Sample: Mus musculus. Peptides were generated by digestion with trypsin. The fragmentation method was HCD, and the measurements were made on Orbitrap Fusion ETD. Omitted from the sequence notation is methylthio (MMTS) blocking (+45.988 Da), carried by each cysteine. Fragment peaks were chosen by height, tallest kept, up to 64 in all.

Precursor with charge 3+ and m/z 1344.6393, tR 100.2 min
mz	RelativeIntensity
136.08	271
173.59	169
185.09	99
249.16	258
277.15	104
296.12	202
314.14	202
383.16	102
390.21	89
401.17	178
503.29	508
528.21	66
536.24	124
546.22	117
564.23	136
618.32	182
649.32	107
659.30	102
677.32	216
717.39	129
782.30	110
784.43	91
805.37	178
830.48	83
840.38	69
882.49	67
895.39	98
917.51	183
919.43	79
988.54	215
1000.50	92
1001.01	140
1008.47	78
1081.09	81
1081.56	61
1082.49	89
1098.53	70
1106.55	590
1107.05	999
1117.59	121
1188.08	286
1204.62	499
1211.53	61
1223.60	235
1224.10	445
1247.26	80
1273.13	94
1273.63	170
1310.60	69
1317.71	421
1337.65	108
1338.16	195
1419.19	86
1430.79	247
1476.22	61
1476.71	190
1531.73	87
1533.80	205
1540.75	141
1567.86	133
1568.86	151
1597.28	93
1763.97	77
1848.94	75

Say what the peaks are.
y3 (390.21); y4 (503.29); y5 (618.32); y6 (717.39); y7 (830.48); y8 (917.51); y9 (988.54); y10 (1117.59); y11 (1204.62); y12 (1317.71); y13 (1430.79); y14 (1567.86); y14^2+ (784.43); y16 (1763.97); y16^2+ (882.49); y18^2+ (1000.50); y20^2+ (1106.55); y21^2+ (1188.08); y22^2+ (1223.60); y23^2+ (1273.13); y24^2+ (1337.65); y25^2+ (1419.19); b2 (277.15); b6 (677.32); b7 (840.38); y27-17^2+ (1531.73); b6-18 (659.30); a2 (249.16); a6 (649.32); int. PS (185.09); int. PSE-18 (296.12); int. PSE (314.14); int. PSES (401.17); int. PSESY (564.23); Y immonium (136.08); y18^2+ 13C (1001.01); y20^2+ 13C (1107.05); y22^2+ 13C (1224.10); y23^2+ 13C (1273.63); y24^2+ 13C (1338.16); y14 13C (1568.86)

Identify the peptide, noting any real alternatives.
LYPSESYLQNYEVAYPDCSPVHLISEASLVDLNTR
ID confidence: 99%

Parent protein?
Mitochondrial amidoxime reducing component 2 (Mtarc2, Q922Q1), residues 194 to 228.

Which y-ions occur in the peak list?
y3, y4, y5, y6, y7, y8, y9, y10, y11, y12, y13, y14, y16, y18, y20, y21, y22, y23, y24 and y25.

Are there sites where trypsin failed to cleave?
Missed cleavages: none.

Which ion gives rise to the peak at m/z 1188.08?
m/z 1188.08 is identified as y21^2+, representing the last 21 residues (YPDCSPVHLISEASLVDLNTR), charge 2+.